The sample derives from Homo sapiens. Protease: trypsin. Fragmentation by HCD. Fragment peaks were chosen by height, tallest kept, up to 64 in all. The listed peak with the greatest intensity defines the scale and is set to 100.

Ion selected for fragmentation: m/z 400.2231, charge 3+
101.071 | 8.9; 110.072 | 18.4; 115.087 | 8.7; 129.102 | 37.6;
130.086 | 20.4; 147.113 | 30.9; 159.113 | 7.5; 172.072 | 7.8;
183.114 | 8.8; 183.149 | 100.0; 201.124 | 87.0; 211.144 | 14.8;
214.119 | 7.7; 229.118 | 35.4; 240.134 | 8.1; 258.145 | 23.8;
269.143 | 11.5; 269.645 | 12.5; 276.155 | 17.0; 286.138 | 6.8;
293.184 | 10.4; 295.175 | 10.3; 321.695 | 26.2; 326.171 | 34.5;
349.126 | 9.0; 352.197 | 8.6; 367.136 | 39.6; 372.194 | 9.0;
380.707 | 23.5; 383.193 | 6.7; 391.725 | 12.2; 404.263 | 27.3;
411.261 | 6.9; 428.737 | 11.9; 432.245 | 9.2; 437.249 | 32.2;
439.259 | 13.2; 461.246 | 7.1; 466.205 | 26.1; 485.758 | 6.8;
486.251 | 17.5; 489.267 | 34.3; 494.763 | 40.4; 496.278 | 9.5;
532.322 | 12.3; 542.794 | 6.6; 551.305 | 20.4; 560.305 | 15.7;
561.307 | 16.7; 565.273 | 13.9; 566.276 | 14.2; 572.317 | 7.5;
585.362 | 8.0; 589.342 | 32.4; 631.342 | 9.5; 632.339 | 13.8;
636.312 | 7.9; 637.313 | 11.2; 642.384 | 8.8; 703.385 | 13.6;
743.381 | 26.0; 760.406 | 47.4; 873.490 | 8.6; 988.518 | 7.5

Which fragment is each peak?
147.113: y1
404.263: y3
532.322: y4
589.342: y5
295.175: y5(2+)
703.385: y6
352.197: y6(2+)
760.406: y7
380.707: y7(2+)
873.490: y8
437.249: y8(2+)
988.518: y9
494.763: y9(2+)
551.305: y10(2+)
211.144: b2
326.171: b3
439.259: b4
496.278: b5
129.102: y1-18
130.086: y1-17
572.317: y5-17
743.381: y7-17
372.194: y7-17(2+)
428.737: y8-17(2+)
485.758: y9-18(2+)
486.251: y9-17(2+)
542.794: y10-17(2+)
183.149: a2
411.261: a4
172.072: int GN
201.124: int ID-28
229.118: int ID
286.138: int DLG
101.071: imm. Q

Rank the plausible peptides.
{"PIDLGNGQTRK": "99%"}

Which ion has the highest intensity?
The ion a2 gives the peak at m/z 183.149; it corresponds to the first 2 residues (PI), charge 1+, minus CO.

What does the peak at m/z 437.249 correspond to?
m/z 437.249 corresponds to y8(2+), i.e. the last 8 residues (LGNGQTRK), charge 2+.

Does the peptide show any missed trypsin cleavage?
The missed-cleavage count is 1, with no cut after R10.

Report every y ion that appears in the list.
y1, y3, y4, y5, y6, y7, y8, y9 and y10.